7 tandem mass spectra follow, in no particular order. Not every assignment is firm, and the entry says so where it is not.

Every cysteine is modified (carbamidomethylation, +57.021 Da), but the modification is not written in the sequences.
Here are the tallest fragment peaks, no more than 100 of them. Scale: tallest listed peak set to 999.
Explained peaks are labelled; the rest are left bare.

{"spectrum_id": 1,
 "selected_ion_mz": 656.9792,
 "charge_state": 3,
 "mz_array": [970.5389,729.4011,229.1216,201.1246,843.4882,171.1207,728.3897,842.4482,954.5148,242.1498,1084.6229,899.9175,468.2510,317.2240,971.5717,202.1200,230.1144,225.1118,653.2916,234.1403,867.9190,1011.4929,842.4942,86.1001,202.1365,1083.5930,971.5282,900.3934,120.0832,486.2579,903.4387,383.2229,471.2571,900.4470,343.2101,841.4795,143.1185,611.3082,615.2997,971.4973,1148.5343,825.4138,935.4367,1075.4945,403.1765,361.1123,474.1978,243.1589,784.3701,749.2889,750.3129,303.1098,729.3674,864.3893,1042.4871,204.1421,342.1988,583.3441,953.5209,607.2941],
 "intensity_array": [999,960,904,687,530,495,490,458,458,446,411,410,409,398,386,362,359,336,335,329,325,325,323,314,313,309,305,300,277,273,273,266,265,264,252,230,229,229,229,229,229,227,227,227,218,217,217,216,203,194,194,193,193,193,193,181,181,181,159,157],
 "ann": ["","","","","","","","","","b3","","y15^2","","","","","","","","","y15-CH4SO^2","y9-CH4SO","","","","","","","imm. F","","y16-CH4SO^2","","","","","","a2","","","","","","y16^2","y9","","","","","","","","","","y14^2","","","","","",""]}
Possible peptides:
#1 VAACELLHSMVM[Oxidation]FM[Oxidation]LGK (35%)
#2 VAACELLHSM[Oxidation]VM[Oxidation]FMLGK (30%)
#3 VAACELLHSM[Oxidation]VMFM[Oxidation]LGK (20%)
These differ only in where the modification sits.

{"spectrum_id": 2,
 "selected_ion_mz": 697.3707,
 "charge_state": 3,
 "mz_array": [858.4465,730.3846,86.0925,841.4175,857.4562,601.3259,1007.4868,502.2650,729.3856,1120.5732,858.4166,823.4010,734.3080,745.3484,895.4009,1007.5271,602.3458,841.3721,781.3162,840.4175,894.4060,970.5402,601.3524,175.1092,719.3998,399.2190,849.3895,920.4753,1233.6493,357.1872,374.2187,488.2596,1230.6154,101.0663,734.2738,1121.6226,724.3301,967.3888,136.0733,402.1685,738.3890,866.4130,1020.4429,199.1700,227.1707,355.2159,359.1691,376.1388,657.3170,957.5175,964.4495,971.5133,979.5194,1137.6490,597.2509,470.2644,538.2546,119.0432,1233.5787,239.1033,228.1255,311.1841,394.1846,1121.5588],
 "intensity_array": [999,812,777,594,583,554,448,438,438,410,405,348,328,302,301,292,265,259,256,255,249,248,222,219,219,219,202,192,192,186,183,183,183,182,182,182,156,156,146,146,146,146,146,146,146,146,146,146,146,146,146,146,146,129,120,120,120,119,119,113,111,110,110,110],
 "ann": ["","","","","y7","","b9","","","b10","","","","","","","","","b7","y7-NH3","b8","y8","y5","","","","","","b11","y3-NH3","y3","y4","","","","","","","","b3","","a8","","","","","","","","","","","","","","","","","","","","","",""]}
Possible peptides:
#1 [Acetyl]-MDLANHGLILLQQLNAQR (99%)

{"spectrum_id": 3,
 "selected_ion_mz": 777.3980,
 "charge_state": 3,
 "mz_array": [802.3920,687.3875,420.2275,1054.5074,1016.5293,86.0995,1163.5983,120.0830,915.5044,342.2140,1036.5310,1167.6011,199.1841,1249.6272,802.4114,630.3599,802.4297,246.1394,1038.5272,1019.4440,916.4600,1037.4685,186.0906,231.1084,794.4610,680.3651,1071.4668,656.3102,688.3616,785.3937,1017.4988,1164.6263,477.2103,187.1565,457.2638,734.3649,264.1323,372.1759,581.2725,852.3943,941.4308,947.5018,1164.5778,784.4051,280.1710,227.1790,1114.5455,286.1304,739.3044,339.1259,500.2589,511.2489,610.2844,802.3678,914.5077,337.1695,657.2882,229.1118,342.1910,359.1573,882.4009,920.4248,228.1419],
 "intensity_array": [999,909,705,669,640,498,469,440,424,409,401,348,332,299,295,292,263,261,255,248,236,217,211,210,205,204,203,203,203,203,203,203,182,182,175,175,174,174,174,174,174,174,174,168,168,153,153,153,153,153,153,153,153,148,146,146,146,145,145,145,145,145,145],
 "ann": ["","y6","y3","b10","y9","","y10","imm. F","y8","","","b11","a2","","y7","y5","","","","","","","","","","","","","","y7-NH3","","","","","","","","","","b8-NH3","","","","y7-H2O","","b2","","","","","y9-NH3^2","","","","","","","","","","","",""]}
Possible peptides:
#1 LIDLNNGEGQIFTIDGPLCLK (90%)

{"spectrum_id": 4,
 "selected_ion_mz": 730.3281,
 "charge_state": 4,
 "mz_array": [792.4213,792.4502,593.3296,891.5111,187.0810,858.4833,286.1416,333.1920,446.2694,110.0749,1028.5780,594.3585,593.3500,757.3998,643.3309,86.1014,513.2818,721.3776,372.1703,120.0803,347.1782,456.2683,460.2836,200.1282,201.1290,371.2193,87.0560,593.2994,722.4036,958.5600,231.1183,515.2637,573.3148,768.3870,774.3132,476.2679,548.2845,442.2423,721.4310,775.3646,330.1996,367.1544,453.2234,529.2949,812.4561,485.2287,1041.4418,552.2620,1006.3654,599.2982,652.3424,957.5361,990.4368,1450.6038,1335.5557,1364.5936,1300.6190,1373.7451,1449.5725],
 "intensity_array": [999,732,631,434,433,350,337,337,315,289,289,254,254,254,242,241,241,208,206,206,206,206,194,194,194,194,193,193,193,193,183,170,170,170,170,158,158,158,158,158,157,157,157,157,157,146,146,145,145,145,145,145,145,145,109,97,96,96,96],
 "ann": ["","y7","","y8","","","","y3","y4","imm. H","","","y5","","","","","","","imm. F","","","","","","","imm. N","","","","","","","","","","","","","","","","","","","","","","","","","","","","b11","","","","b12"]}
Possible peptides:
#1 GEAYNLFEHNCNTFSNEVAQFLTGR (90%)

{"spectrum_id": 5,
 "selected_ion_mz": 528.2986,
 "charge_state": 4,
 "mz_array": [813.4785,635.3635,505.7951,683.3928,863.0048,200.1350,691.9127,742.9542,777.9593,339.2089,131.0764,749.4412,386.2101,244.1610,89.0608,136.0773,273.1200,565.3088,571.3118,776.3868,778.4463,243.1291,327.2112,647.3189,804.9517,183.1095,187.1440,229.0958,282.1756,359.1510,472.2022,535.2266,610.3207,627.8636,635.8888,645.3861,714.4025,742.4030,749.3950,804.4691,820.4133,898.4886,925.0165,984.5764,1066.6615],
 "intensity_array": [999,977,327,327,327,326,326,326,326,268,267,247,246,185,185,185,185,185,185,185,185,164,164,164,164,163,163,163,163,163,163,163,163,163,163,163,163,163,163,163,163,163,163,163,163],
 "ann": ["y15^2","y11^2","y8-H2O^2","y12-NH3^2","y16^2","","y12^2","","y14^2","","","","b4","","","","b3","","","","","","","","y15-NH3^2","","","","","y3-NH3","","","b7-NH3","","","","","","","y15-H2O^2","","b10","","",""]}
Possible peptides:
#1 SANLVAATLGAILNRLRDNK (90%)

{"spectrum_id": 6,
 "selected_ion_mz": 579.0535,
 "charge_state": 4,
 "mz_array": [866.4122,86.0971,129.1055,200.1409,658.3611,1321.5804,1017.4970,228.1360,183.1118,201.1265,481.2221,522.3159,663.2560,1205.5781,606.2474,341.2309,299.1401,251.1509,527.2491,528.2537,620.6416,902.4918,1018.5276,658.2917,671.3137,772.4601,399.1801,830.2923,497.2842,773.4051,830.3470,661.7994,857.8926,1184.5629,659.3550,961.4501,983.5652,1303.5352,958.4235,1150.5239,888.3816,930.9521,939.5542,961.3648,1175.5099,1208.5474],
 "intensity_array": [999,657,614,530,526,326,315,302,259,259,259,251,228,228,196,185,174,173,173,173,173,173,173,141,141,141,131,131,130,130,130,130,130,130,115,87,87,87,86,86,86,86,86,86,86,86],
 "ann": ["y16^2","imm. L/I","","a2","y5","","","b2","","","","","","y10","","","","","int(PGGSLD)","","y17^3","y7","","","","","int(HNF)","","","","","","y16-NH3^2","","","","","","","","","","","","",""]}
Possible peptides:
#1 NLILKPGGSLDGMDMLHNFLK (90%)

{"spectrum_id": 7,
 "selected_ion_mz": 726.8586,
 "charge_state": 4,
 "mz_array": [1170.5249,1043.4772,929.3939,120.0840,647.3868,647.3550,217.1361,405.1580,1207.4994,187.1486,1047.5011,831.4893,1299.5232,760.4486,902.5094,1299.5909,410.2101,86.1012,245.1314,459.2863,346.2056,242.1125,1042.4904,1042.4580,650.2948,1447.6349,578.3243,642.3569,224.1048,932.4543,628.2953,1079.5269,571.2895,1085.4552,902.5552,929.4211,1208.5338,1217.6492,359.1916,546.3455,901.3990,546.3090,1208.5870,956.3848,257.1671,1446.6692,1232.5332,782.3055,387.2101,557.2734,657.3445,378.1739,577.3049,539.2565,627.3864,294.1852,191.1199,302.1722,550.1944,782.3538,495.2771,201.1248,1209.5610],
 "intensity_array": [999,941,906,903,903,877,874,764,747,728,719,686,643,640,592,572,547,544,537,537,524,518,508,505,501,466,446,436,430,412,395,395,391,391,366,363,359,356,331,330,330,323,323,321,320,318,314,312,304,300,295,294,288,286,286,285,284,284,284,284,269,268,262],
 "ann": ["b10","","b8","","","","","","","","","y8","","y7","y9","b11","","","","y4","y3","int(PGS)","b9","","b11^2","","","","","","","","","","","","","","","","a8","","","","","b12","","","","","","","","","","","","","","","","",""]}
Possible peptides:
#1 TLEEGHDFIQEFPGSPAFAALTSIAQK (90%)

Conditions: The sample was taken from Homo sapiens. Tryptic digest of 4 µg cell lysate injected directly onto a 2 m, 100 µm i.d. monolithic silica C18 capillary column; 8 h gradient at 500 nL/min; TripleTOF 5600. Digestion: trypsin. Measurements were performed with TripleTOF 5600 as the instrument.